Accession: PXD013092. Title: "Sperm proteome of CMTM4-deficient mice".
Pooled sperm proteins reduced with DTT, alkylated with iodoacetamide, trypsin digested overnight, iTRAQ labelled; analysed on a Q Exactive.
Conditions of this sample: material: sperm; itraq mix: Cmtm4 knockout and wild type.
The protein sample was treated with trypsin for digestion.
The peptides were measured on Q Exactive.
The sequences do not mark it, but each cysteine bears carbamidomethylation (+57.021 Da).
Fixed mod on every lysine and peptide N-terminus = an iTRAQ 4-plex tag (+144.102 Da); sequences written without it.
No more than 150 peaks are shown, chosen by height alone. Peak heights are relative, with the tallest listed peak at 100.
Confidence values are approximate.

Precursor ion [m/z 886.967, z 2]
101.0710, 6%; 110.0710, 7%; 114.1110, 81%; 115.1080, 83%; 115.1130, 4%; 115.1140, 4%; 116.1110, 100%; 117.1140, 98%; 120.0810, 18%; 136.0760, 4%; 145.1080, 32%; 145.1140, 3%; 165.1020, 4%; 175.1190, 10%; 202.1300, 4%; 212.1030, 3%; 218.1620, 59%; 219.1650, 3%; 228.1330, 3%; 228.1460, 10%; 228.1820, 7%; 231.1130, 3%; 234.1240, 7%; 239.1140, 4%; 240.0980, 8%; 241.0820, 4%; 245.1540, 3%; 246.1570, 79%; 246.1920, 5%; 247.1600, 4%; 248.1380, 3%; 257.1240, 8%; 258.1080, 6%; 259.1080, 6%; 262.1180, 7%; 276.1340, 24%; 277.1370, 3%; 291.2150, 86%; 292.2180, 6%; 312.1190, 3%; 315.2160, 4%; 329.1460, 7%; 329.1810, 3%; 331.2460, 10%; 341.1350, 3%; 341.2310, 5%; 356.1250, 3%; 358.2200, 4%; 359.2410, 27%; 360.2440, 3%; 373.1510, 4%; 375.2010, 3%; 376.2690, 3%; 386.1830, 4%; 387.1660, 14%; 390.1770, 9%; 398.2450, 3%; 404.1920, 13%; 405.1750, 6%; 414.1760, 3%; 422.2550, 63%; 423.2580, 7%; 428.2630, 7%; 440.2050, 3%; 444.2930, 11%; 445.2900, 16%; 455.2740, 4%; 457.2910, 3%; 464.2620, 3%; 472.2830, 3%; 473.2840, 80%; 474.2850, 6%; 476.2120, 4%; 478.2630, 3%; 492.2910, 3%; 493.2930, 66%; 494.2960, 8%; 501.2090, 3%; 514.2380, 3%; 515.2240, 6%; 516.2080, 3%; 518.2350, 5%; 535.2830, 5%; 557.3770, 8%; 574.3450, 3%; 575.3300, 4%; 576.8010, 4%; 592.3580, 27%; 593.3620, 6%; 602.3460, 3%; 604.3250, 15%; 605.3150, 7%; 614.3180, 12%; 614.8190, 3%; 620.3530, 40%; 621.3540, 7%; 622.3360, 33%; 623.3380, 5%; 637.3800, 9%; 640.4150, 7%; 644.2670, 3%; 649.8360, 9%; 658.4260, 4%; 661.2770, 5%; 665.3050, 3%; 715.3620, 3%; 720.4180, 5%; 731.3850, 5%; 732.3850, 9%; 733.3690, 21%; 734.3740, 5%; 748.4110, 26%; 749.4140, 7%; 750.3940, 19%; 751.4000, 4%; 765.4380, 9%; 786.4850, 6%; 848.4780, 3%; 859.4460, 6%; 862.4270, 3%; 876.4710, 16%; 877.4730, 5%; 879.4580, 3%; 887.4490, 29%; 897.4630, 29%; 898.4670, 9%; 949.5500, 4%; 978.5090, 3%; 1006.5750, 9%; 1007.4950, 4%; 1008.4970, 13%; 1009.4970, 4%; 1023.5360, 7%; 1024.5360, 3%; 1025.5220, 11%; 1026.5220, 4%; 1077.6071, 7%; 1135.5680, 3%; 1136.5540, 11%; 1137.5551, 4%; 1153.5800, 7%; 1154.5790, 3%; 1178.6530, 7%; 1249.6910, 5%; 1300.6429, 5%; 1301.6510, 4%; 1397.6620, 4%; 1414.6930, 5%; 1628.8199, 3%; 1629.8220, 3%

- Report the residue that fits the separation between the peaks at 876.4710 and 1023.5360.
  Gap: 147.0650 | Match: phenylalanine (F) | Residue mass: 147.0684

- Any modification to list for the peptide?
  No, none.

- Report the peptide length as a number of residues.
  Peptide length = 12 residues.

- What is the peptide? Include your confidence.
  TINFQQFQEAMK (prob. 99%)

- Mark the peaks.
  116.1110 reporter ion, 117.1140 reporter ion, 291.2150 y1+, 115.1080 reporter ion, 114.1110 reporter ion, 473.2840 b3+, 246.1570 b1+, 493.2930 y3+, 422.2550 y2+, 218.1620 a1+, 620.3530 b4+, 622.3360 y4+, 145.1080 whole tag, 897.4630 y6+, 592.3580 a4+, 359.2410 b2+, 748.4110 b5+, 276.1340 internal-FQ, 733.3690 y5-NH3+, 750.3940 y5+, 120.0810 imm. F, 445.2900 a3+, 876.4710 b6+, 604.3250 y4-H2O+, 387.1660 internal-FQE-H2O, 1008.4970 y7-NH3+, 404.1920 internal-FQQ, 1025.5220 y7+, 1136.5540 y8-NH3+, 331.2460 a2+, 898.4670 y6+ M+1, 390.1770 internal-NFQ, 732.3850 y5-H2O+, 257.1240 internal-QQ, 240.0980 internal-QE-H2O, 494.2960 y3+ M+1, 749.4140 b5+ M+1, 329.1460 internal-QEA, 621.3540 b4+ M+1, 1153.5800 y8+, 605.3150 y4-NH3+, 423.2580 y2+ M+1, 262.1180 internal-NF, 1023.5360 b7+, 234.1240 internal-NF-CO, 258.1080 internal-QE, 474.2850 b3+ M+1, 101.0710 imm. Q, 593.3620 a4+ M+1, 405.1750 internal-FQE, 292.2180 y1+ M+1, 859.4460 b6-NH3+, 1414.6930 y10+, 877.4730 b6+ M+1, 731.3850 b5-NH3+, 720.4180 a5+, 623.3380 y4+ M+1, 518.2350 internal-NFQQ, 341.2310 b2-H2O+, 734.3740 y5-NH3+ M+1, 1300.6429 y9+, 751.4000 y5+ M+1, 1137.5551 y8-NH3+ M+1, 476.2120 internal-FQEA, 1009.4970 y7-NH3+ M+1, 1026.5220 y7+ M+1, 455.2740 b3-H2O+, 1301.6510 y9+ M+1, 115.1130 reporter ion, 247.1600 b1+ M+1, 115.1140 reporter ion, 1397.6620 y10-NH3+, 228.1330 internal-IN, 1135.5680 y8-H2O+, 1154.5790 y8+ M+1, 248.1380 internal-FQ-CO, 375.2010 internal-INF, 360.2440 b2+ M+1, 1024.5360 b7+ M+1, 602.3460 b4-H2O+, 879.4580 y6-H2O+, 219.1650 a1+ M+1, 277.1370 internal-FQ M+1, 848.4780 a6+

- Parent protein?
  Tubulin polymerization-promoting protein family member 2 (Tppp2, Q0P5Y3), residues 64 to 75.

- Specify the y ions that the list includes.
  y1, y2, y3, y4, y5, y6, y7, y8, y9 and y10.

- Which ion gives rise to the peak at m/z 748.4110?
  At m/z 748.4110: b5+, corresponding to the first 5 residues (TINFQ), charge 1+.

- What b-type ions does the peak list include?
  b1, b2, b3, b4, b5, b6 and b7.